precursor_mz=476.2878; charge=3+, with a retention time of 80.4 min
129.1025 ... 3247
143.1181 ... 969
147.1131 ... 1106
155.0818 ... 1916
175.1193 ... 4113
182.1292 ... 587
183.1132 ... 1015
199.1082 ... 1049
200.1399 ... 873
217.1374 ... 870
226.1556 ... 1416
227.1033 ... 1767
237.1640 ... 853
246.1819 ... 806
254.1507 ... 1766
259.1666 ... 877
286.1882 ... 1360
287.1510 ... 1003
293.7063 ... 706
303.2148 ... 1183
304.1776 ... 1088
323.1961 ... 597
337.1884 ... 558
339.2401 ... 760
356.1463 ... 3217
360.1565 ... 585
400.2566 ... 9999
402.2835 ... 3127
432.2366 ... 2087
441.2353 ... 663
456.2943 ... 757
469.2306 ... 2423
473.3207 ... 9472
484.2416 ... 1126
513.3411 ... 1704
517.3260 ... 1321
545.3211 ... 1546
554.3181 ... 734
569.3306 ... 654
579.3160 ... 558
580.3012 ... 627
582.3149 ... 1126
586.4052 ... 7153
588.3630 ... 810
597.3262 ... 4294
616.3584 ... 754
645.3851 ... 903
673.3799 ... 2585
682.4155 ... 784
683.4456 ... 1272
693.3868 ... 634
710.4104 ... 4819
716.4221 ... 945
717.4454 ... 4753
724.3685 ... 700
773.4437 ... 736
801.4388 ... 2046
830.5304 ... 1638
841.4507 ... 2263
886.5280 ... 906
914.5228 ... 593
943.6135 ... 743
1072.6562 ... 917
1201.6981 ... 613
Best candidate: KPEELLMLAVKR 0.99
Modified residues: none
Chemical formula: C64H115N17O17S
Error: +2.7 ppm
Share of listed intensity explained: 57%
Cleavages seen: 10 of 11
Source protein: Large ribosomal subunit protein uL13 (rplM, D5R9X0)
Neutral mass: 1425.842 Da
Order taken from the database: K1-P2
Assigned peaks: 175.1193 is y1; 303.2148 is y2; 402.2835 is y3; 473.3207 is y4; 237.1640 is y4²⁺; 586.4052 is y5; 293.7063 is y5²⁺; 717.4454 is y6; 830.5304 is y7; 943.6135 is y8; 1072.6562 is y9; 1201.6981 is y10; 226.1556 is b2; 484.2416 is b4; 597.3262 is b5; 710.4104 is b6; 841.4507 is b7; 286.1882 is y2-NH3; 456.2943 is y4-NH3; 337.1884 is b3-H2O; 579.3160 is b5-H2O; 580.3012 is b5-NH3; 693.3868 is b6-NH3; 569.3306 is a5; 682.4155 is a6; 199.1082 is internal PE-CO; 227.1033 is internal PE; 356.1463 is internal PEE; 469.2306 is internal PEEL; 582.3149 is internal PEELL

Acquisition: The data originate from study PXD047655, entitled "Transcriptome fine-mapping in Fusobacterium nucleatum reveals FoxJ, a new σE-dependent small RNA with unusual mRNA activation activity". The sample was sourced from Fusobacterium nucleatum subsp. nucleatum ATCC 23726. Recorded for this sample: strain: ATCC 23726; material: cells; genome: NZ_CP028109.1. The enzyme used for digestion was trypsin. Instrument: Orbitrap Fusion, HCD.